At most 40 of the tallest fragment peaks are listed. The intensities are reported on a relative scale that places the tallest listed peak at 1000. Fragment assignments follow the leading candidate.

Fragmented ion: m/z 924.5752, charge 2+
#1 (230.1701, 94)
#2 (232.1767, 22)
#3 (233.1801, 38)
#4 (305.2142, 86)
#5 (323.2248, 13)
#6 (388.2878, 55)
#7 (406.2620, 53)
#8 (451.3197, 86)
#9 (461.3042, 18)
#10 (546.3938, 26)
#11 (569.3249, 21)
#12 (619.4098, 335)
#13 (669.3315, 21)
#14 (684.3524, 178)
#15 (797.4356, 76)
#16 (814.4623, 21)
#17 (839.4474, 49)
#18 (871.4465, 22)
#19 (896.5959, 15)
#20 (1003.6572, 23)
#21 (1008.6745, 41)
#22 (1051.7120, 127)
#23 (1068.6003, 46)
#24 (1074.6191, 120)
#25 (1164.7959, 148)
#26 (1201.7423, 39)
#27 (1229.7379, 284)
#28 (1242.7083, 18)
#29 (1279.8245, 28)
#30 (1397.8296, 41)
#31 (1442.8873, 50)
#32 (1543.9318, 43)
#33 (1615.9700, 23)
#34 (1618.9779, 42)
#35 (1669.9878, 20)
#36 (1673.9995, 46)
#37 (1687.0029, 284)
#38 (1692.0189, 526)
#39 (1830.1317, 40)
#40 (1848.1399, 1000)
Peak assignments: y1 +K[TMTpro] (451.3197), y3 +PA (619.4098), y4 +K[TMTpro] (1051.7120), y5 +I (1164.7959), y6 +D (1279.8245), y7 +Y (1442.8873), b1 +[TMTpro]-T (406.2620), b2 +Y (569.3249), b3 +D (684.3524), b4 +I (797.4356), b5 +K[TMTpro] (1229.7379), b7 +PA (1397.8296), a5 (1201.7423), p (1848.1399), whole tag (305.2142)
Suggested sequence: [TMTpro]-TYDIK[TMTpro]PAK[TMTpro] [0.99]
Modifications: a TMTpro tag on the N-terminus, a TMTpro tag on K5 and a TMTpro tag on K8
Theoretical neutral mass: 1847.1338 Da
Precursor error: +1.1 ppm
Matched intensity: 60%
Bonds covered: 6 of 7
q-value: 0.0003
Organism: Python bivittatus
Residues the ladder does not order: P6-A7

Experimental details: Species: Python bivittatus. Conditions of this sample: material: heart ventricle tissue; mixed: pooled feeding timepoints (TMT multiplex). Digested with trypsin. The spectra were recorded on Q Exactive HF-X. The peak lists were processed by MaxQuant, which moves fragments of known charge to their 1+ m/z.